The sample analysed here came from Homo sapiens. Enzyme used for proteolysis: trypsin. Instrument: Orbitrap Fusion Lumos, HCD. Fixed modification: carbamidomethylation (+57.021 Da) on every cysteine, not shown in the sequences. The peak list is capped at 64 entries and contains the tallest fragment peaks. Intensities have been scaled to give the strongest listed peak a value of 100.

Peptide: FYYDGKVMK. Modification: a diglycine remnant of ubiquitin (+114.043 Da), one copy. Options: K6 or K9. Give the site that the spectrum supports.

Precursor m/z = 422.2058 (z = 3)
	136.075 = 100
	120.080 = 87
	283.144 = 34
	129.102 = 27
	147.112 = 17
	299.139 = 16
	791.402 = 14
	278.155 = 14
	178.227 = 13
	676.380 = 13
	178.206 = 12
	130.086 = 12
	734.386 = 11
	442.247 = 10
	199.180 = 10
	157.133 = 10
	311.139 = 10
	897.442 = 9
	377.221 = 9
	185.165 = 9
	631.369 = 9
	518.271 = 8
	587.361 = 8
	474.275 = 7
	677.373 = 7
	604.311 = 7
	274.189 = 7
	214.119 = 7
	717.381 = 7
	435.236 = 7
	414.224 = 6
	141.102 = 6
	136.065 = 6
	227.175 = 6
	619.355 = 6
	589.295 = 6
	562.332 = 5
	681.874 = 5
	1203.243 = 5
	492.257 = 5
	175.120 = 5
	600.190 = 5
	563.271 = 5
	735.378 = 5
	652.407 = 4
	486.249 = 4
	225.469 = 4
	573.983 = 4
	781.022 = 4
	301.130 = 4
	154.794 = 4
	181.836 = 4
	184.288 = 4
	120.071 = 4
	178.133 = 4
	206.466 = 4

y1 at 147.112, y2 at 278.155 and y3 at 377.221 will fit K6 but will not fit K9. The location is K6: FYYDGK[GG]VMK.

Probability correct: 99%
Identified fragments: {"y1": 147.11, "y2": 278.16, "y3": 377.22, "y4": 619.36, "y5": 676.38, "y6": 791.40, "b2": 311.14, "y1-H2O": 129.10, "y1-NH3": 130.09, "a2": 283.14, "immonium F": 120.08, "immonium Y": 136.08}